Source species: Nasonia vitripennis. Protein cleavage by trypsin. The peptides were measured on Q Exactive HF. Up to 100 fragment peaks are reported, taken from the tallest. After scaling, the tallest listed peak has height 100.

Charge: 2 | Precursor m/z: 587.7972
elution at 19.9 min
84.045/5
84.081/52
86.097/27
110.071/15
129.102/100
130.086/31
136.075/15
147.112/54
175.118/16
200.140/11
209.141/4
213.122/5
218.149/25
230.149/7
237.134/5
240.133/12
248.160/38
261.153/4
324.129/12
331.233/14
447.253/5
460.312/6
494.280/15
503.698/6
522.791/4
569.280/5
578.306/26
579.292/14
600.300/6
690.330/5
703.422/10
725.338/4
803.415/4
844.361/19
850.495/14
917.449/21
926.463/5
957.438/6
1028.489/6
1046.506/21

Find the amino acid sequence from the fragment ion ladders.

The precursor at m/z 587.7972, charge 2+, has a neutral mass of 1173.580 Da.

The y ladder begins at 19.018 (water plus a proton) and is read from the C-terminus:
y1 147.112: +128.094 = K
y2 218.149: +71.037 = A
y3 331.233: +113.084 = L/I
y? 690.330: +359.097 = an unread stretch
y? 803.415: +113.085 = L/I
y? 917.449: +114.034 = N
y? 1046.506: +129.057 = E
The gap from the last y ion to the whole peptide (MH+) is 128.08, which corresponds to K

Reading from the N-terminal end, the b series starts at a proton (1.007):
b? 600.300: +599.293 = an unread stretch
b? 844.361: +244.061 = a mass that would fit D + E
b? 957.438: +113.077 = L/I
b? 1028.489: +71.051 = A
Going from the last b ion to the whole peptide (MH+ minus water): 128.09 = K

b 600.300 plus y 690.330 differs from the neutral mass plus two protons by 115.04 = D

These singly charged ions give only part of the sequence: KENLD[gap 244.061]LAK. Each L may be isoleucine.

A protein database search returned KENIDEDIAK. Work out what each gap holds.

244.061 Da is ED, whose residues add up to 244.070.
Whole peptide: calculated 1173.588 Da, measured 1173.580.

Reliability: strong, 90%
Assigned peaks: imm. E-H2O 84.045, imm. K-NH3 84.081, imm. L/I 86.097, y1-H2O 129.102, y1-NH3 130.086, y1 147.112, y2-H2O 200.140, y2 218.149, a2 230.149, b2-H2O 240.133, y3 331.233, p-NH3²⁺ 579.292, b5 600.300, y6 690.330, y7 803.415, b7 844.361, y8 917.449, b8 957.438, b9 1028.489, y9 1046.506